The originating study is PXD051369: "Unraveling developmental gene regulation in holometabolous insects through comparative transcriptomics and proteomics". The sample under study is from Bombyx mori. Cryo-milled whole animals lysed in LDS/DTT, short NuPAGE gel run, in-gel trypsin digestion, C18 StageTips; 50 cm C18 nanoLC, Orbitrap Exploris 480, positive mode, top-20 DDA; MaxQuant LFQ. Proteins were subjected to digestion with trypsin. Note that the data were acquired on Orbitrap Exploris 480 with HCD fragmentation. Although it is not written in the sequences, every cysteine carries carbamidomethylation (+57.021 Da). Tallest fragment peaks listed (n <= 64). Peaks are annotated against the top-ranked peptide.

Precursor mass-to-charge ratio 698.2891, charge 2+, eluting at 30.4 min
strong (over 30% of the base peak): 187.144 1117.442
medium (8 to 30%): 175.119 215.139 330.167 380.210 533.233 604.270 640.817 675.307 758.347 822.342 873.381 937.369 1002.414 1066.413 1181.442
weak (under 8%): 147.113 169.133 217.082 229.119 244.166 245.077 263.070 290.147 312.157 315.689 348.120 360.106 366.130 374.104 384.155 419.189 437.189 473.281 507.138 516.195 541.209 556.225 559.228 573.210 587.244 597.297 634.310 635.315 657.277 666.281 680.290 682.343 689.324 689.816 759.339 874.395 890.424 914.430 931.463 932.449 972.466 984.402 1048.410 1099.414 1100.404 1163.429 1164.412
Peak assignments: 175.119 = y1+; 290.147 = y2+; 419.189 = y3+; 533.233 = y4+; 604.270 = y5+; 675.307 = y6+; 822.342 = y7+; 937.369 = y8+; 1066.413 = y9+; 1181.442 = y10+; 215.139 = b2+; 330.167 = b3+; 587.244 = y5-NH3+; 758.347 = y7-CH4SO+; 1002.414 = y9-CH4SO+; 1048.410 = y9-H2O+; 1117.442 = y10-CH4SO+; 1163.429 = y10-H2O+; 1164.412 = y10-NH3+; 312.157 = b3-H2O+; 556.225 = b5-H2O+; 657.277 = b6-CH4SO+; 187.144 = a2+; 217.082 = int DE-CO; 229.119 = int LD; 245.077 = int DE; 263.070 = int DM(ox); 360.106 = int DED; 507.138 = int DEDM(ox)
Call: TLDEDM(ox)AANEDR 99%
PTMs: oxidation on M6; Molecular formula: C53H86N16O26S; Bonds covered: 10 of 11; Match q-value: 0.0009; Peptide ends: one end was not made by the enzyme; Residues whose order the peaks leave open: T1-L2